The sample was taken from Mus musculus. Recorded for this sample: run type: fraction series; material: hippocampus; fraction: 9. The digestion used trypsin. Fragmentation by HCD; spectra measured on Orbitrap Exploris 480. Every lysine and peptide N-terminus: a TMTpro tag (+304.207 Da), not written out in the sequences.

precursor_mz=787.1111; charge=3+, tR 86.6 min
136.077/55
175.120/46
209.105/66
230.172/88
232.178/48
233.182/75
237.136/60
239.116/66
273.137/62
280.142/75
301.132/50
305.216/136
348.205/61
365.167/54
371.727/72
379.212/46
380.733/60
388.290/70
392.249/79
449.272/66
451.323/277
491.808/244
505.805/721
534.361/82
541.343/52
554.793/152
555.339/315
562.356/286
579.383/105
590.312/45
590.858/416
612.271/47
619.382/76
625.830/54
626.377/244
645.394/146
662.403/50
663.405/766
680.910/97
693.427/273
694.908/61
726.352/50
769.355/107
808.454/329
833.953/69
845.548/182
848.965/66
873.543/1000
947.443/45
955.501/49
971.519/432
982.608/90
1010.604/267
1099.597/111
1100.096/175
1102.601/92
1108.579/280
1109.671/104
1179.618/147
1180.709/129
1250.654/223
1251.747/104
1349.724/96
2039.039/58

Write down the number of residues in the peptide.
16 residues.

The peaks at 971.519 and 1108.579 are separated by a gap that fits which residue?
It works out to 137.060, which fits histidine (H) (residue mass 137.059).

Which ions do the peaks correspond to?
* 451.323 = y1
* 579.383 = y2
* 693.427 = y3
* 808.454 = y4
* 971.519 = y5
* 1108.579 = y6
* 554.793 = y6++
* 1179.618 = y7
* 590.312 = y7++
* 1250.654 = y8
* 625.830 = y8++
* 1349.724 = y9
* 848.965 = y12++
* 392.249 = b1
* 449.272 = b2
* 562.356 = b3
* 663.405 = b4
* 873.543 = b6
* 1010.604 = b7
* 505.805 = b7++
* 1109.671 = b8
* 555.339 = b8++
* 1180.709 = b9
* 590.858 = b9++
* 1251.747 = b10
* 626.377 = b10++
* 694.908 = b11++
* 833.953 = b13++
* 645.394 = b4-H2O
* 534.361 = a3
* 845.548 = a6
* 982.608 = a7
* 209.105 = internal AH
* 237.136 = internal HV
* 273.137 = internal HY-CO
* 280.142 = internal AAH
* 301.132 = internal HY
* 348.205 = internal PLH
* 379.212 = internal HVAA
* 136.077 = Y immonium
* 305.216 = intact tag

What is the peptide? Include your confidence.
1. SGLTPLHVAAHYDNQK (0.99)